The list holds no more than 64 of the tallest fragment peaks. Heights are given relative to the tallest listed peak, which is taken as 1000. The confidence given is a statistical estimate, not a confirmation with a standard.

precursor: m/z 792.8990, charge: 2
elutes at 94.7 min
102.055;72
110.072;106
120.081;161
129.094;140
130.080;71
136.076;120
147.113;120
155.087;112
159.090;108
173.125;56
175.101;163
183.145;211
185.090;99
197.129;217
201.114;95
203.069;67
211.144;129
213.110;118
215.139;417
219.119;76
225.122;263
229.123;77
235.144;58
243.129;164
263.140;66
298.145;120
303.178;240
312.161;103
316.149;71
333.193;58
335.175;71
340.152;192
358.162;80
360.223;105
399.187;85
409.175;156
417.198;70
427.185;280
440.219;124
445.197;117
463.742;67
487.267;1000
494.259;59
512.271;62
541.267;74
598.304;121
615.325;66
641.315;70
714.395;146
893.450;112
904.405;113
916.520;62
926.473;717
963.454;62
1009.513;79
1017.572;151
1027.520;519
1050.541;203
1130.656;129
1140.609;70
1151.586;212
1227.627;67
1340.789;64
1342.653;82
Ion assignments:
- a1, 102.055
- y1, 147.113
- imm W, 159.090
- a2, 215.139
- b2-H2O, 225.122
- int. LDS, 316.149
- y2, 333.193
- b3-H2O, 340.152
- b3, 358.162
- a4, 417.198
- b4-H2O, 427.185
- b4, 445.197
- y8 2+, 463.742
- y4, 487.267
- y5-NH3, 598.304
- y5, 615.325
- b6-H2O, 641.315
- y6, 714.395
- y8, 926.473
- y9-H2O, 1009.513
- y9, 1027.520
- y10, 1140.609
- y11, 1227.627
- y12, 1342.653
Match: ELDSITPDVQPGWK
Conf.: 99%
PTMs: none | Molecular formula: C71H109N17O24 | Error: +0.2 ppm | Intensity explained: 51% | Observed mass: 1583.783 Da | Residues whose order the peaks leave open: E1-L2, P7-D8, P11-G12

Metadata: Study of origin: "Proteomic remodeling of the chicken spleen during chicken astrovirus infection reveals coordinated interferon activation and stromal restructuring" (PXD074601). Sample source (organism): Gallus gallus. The sample: strain: specific-pathogen-free White Leghorn; material: spleen; time: 4 days post-infection. For digestion, trypsin was used. For these measurements the instrument was Q Exactive.